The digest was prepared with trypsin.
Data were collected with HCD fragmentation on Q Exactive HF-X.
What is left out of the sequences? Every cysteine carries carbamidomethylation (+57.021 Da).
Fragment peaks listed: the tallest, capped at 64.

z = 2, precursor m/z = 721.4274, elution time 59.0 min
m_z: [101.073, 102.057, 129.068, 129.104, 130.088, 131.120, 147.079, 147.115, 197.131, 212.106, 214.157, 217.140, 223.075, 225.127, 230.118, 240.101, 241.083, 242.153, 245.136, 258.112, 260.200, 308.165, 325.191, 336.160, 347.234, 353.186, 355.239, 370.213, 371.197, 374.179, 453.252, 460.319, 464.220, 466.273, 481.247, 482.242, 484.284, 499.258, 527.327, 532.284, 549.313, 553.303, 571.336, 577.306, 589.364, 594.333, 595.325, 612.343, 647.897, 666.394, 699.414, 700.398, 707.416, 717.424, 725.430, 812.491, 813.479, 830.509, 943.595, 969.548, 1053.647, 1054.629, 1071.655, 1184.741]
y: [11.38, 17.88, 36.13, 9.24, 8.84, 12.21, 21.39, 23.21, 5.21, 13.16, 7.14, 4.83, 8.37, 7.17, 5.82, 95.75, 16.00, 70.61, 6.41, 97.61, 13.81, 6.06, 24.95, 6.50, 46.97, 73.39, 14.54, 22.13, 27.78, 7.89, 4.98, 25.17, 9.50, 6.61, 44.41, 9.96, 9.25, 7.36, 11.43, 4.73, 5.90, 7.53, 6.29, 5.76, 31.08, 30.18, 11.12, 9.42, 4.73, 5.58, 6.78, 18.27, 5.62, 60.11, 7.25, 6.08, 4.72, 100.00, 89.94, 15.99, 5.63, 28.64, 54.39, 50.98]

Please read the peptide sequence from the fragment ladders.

Precursor record: m/z 721.4274 | charge 2+ | neutral mass 1440.840 Da.

Series: y; read from: C-terminus; start: water plus a proton (19.018):
y1 147.115: +128.097 = K
y2 260.200: +113.085 = L/I
y3 347.234: +87.034 = S
y4 460.319: +113.085 = L/I
y5 589.364: +129.045 = E
y6 717.424: +128.060 = Q
y7 830.509: +113.085 = L/I
y8 943.595: +113.086 = L/I
y9 1071.655: +128.060 = Q
y10 1184.741: +113.086 = L/I
From the last y ion to the whole peptide (MH+): 257.11 = possibly A + W, or E + Q

b ions read from the N-terminal end; the starting point is a proton (1.007):
b2 258.112: +257.105 = possibly A + W, or E + Q
b3 371.197: +113.085 = L/I
b4 499.258: +128.061 = Q
b5 612.343: +113.085 = L/I
b6 725.430: +113.087 = L/I

From these steps alone: [257.105 Da]LQLLQELSLK. Each L may be isoleucine.

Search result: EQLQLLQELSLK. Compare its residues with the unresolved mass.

- EQ: calculated 257.101, observed 257.105
Peptide mass: 1440.819 Da (calculated).

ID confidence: 99%
Annotated peaks:
Imm-Q: 101.073
a1: 102.057
y1-H2O: 129.104
y1-NH3: 130.088
y1: 147.115
int. QL-CO: 214.157
a2: 230.118
b2-H2O: 240.101
b2-NH3: 241.083
int. QL: 242.153
b2: 258.112
y2: 260.200
y3: 347.234
b3-H2O: 353.186
int. LQL: 355.239
int. QLQ: 370.213
b3: 371.197
y4: 460.319
b4-H2O: 481.247
int. LLQE: 484.284
b4: 499.258
y9-H2O^2: 527.327
y5: 589.364
b5-H2O: 594.333
b5: 612.343
y11-H2O^2: 647.897
y6-H2O: 699.414
y6-NH3: 700.398
b6-H2O: 707.416
y6: 717.424
b6: 725.430
y7-NH3: 813.479
y7: 830.509
y8: 943.595
y9-H2O: 1053.647
y9-NH3: 1054.629
y9: 1071.655
y10: 1184.741